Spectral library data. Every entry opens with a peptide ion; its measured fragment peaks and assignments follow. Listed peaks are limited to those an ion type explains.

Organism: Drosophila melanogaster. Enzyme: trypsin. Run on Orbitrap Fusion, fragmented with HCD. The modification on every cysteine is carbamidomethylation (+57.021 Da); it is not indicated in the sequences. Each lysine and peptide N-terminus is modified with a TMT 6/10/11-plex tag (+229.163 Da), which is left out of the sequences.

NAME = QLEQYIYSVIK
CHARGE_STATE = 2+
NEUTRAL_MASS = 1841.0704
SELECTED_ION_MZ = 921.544
|Product m/z|intensity|annotation|
|---:|---:|---:|
|136.076|40|imm Y|
|230.170|100|tag ion|
|330.234|14|a_1|
|358.229|26|b_1|
|376.276|46|y_1|
|600.356|16|b_3|
|728.412|28|b_4|
|891.476|12|b_5|
|1004.560|13|b_6|
//
Assignment confidence: 99%

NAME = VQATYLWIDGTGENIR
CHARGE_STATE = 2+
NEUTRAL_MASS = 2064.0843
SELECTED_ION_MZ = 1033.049
|Product m/z|intensity|annotation|
|---:|---:|---:|
|136.075|5|imm Y|
|158.092|4|y_1-17|
|159.091|10|imm W|
|175.119|22|y_1|
|230.169|57|tag ion|
|288.202|5|y_2|
|301.243|24|a_1|
|329.238|27|b_1|
|385.219|6|y_3-17|
|402.245|10|y_3|
|429.301|6|a_2|
|457.297|25|b_2|
|500.338|9|a_3|
|528.334|17|b_3|
|588.309|4|y_5|
|601.386|6|a_4|
|611.373|4|b_4-18|
|629.381|22|b_4|
|728.368|3|y_7-18|
|729.351|5|y_7-17|
|746.378|100|y_7|
|764.449|7|a_5|
|774.433|7|b_5-18|
|792.444|27|b_5|
|861.404|11|y_8|
|877.532|4|a_6|
|905.528|34|b_6|
|974.488|7|y_9|
|1063.614|4|a_7|
|1091.607|12|b_7|
|1160.567|17|y_10|
|1204.690|3|b_8|
|1273.653|12|y_11|
|1319.717|10|b_9|
|1436.715|10|y_12|
|1537.760|10|y_13|
|1608.798|11|y_14|
|1718.847|3|y_15-18|
|1719.835|4|y_15-17|
|1736.857|14|y_15|
//
Assignment confidence: 99%